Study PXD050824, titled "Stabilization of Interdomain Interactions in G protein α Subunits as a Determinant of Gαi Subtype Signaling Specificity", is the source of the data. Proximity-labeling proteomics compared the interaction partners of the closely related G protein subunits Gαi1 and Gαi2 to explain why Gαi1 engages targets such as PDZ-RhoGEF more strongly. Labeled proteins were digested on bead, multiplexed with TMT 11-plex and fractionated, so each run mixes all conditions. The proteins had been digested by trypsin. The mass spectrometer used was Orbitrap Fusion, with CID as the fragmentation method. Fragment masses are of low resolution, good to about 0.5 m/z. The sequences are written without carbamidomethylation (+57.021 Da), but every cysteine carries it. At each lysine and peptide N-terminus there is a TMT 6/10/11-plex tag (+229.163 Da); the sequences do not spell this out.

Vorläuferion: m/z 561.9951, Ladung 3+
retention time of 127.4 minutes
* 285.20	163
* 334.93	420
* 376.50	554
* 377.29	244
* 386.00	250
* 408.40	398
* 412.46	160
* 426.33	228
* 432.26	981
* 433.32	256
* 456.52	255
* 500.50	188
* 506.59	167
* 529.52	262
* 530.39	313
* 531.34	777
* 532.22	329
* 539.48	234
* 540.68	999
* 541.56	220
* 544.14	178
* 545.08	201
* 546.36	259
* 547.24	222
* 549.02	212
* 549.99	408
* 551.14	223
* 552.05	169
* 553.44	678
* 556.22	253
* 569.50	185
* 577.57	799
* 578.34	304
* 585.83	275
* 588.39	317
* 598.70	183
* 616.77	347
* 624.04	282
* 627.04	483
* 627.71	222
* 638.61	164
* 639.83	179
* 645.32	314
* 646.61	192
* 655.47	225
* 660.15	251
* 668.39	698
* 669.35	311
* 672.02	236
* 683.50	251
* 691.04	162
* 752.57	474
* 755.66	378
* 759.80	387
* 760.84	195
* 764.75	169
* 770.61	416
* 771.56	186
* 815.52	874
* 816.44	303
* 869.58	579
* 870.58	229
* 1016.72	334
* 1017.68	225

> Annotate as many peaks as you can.
- 432.26: y4
- 531.34: y5
- 668.39: y6
- 334.93: y6^2
- 815.52: y7
- 408.40: y7^2
- 456.52: b2
- 569.50: b3
- 683.50: b4
- 770.61: b5
- 869.58: b6
- 1016.72: b7
- 577.57: b8^2
- 627.04: b9^2
- 691.04: b11^2
- 755.66: b12^2
- 752.57: b5-H2O
- 426.33: b6-H2O^2
- 646.61: b10-H2O^2
- 655.47: b10^2 or a4
- 556.22: precursor-H2O^3
- 433.32: y4 isotope
- 532.22: y5 isotope
- 669.35: y6 isotope
- 771.56: b5 isotope
- 816.44: y7 isotope
- 870.58: b6 isotope
- 1017.68: b7 isotope

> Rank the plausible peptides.
LLINSVFHVGAER
Conf.: almost certain, 99%
Other possibilities: nothing close

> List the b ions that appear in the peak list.
b2, b3, b4, b5, b6, b7, b8, b9, b11 and b12.